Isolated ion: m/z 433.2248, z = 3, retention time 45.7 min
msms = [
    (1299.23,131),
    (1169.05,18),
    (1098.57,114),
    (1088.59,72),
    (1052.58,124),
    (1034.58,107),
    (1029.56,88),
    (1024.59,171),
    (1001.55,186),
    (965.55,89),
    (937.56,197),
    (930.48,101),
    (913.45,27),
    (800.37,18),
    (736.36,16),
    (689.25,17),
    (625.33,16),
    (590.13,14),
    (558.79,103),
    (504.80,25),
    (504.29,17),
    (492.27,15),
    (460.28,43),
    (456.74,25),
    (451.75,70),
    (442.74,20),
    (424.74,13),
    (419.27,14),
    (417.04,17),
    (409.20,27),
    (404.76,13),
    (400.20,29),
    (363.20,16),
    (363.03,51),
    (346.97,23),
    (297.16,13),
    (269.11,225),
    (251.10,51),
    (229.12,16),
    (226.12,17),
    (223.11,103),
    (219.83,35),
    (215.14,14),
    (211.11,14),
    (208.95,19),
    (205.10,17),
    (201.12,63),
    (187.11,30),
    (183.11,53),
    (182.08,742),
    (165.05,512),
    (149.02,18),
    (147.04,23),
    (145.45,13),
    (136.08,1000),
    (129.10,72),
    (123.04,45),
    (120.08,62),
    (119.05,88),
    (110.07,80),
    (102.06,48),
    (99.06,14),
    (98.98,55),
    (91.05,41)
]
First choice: EVRERM(+15.99)LVSY 99%
Modified residues: oxidation on M6; Chemical formula: C55H92N16O18S; Mass error: +2.3 ppm; Share of listed intensity explained: 57%; Bonds covered: 6 of 9; Taxon: Homo sapiens; Measured neutral mass: 1296.653 Da; Order not shown by the fragments: E1-V2, E4-M6
Peak annotations: imm(Y) = 136.08, y1 = 182.08, y2 = 269.11, a8 = 1001.55, b9-64 = 1052.58, b9-18 = 1098.57, b9(2+) = 558.79, b7 = 930.48, b8-64 = 965.55, b8 = 1029.56, a2 = 201.12, y2-18 = 251.10, a1 = 102.06, int VS = 187.11, b6-18(2+) = 400.20, y7 = 913.45, b6(2+) = 409.20, b7-18(2+) = 456.74, b6-17 = 800.37, b2 = 229.12, b2-18 = 211.11

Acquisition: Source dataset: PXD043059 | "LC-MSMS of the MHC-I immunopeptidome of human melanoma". Derived from Homo sapiens. The workflow contained no protease digestion step. The spectra were recorded on orbitrap.